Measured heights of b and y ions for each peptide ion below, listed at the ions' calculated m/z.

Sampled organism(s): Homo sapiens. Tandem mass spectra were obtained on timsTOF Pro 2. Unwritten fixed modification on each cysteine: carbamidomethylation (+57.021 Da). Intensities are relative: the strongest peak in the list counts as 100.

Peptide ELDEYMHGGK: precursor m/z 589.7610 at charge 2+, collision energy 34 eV
398.21 100 y4
529.26 16 y5
650.27 54 b5
692.32 43 y6
821.36 36 y7
936.39 25 y8
1032.41 29 b9

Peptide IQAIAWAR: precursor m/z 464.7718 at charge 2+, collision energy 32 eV
242.15 19 b2
246.16 44 y2
313.19 34 b3
432.24 52 y3
503.27 68 y4
616.36 55 y5
687.39 100 y6
815.45 81 y7

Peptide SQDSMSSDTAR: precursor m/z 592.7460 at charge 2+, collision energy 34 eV
216.10 100 b2
331.12 67 b3
418.16 43 b4
462.23 52 y4
549.26 47 y5
636.29 72 y6
767.34 48 y7
854.37 52 y8
969.39 97 y9

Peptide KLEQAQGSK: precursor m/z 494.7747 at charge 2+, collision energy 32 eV
371.23 24 b3
618.32 83 y6
747.36 100 y7
755.40 50 b7
842.44 41 b8
860.45 46 y8

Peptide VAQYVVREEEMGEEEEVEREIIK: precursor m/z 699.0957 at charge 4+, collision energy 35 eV
299.17 58 b3
462.23 51 b4
508.29 92 y8++
572.81 70 y9++
637.34 39 y10++
658.42 63 y5
730.37 58 y12++
787.47 23 y6
860.41 100 y14++
886.54 40 y7
924.93 85 y15++
1015.58 9 y8
1117.04 54 y18++
1166.57 36 y19++

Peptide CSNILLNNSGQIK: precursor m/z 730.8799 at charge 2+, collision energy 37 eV
248.07 20 b2
362.11 100 b3
445.28 50 y4
475.20 41 b4
532.31 38 y5
588.28 66 b5
646.35 44 y6
701.37 43 b6
760.39 68 y7
873.48 46 y8
929.45 66 b8
986.56 34 y9
1016.48 21 b9
1073.50 42 b10
1099.65 43 y10
1201.56 11 b11

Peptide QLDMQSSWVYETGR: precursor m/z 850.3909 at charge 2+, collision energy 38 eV
242.15 72 b2
333.19 82 y3
357.18 45 b3
462.23 100 y4
488.22 52 b4
616.28 59 b5
625.29 30 y5
703.31 18 b6
724.36 99 y6
910.44 34 y7
976.42 60 b8
997.47 18 y8
1075.49 25 b9
1084.51 68 y9
1212.56 32 y10
1238.55 7 b10
1343.60 24 y11
1458.63 35 y12

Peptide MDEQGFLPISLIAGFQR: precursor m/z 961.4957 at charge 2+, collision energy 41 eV
303.18 48 y2
504.18 35 b4
507.27 7 y4
561.20 16 b5
578.30 62 y5
691.39 66 y6
708.27 38 b6
804.47 36 y7
821.35 38 b7
891.50 36 y8
918.40 53 b8
1004.59 50 y9
1031.49 67 b9
1101.64 100 y10
1118.52 36 b10
1214.73 38 y11
1344.69 52 b12
1361.79 40 y12
1418.82 17 y13

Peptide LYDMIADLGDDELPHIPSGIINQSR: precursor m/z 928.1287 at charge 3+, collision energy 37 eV
392.18 41 b3
504.25 27 y4
523.22 59 b4
636.31 30 b5
707.34 24 b6
716.41 78 y13++
780.93 93 y14++
822.37 11 b7
849.89 46 b15++
924.47 43 y17++
935.45 45 b8
954.96 62 b17++
971.53 7 y9
981.01 38 y18++
1038.52 100 y19++
1074.04 72 y20++
1130.58 61 y21++
1140.07 37 b21++
1196.10 56 y22++
1253.62 55 y23++

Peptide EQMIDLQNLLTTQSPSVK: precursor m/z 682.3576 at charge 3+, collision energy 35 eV
246.18 100 y2
258.11 52 b2
333.21 17 y3
389.15 43 b3
424.23 81 y8++
430.27 72 y4
502.23 22 b4
517.30 64 y5
617.26 47 b5
645.36 9 y6
730.34 36 b6
746.40 70 y7
847.45 56 y8
858.40 64 b7
960.54 82 y9
972.45 47 b8
1198.61 32 b10

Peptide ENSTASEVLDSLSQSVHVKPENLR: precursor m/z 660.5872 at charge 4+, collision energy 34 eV
496.79 29 y8++
503.21 20 b5
589.84 27 y10++
628.34 39 y5
653.86 37 y11++
697.38 68 y12++
719.28 27 b7
753.92 25 y13++
756.44 42 y6
797.44 53 y14++
818.35 14 b8
854.95 100 y15++
855.50 26 y7
911.49 35 y16++
961.03 31 y17++
992.56 21 y8
1178.66 20 y10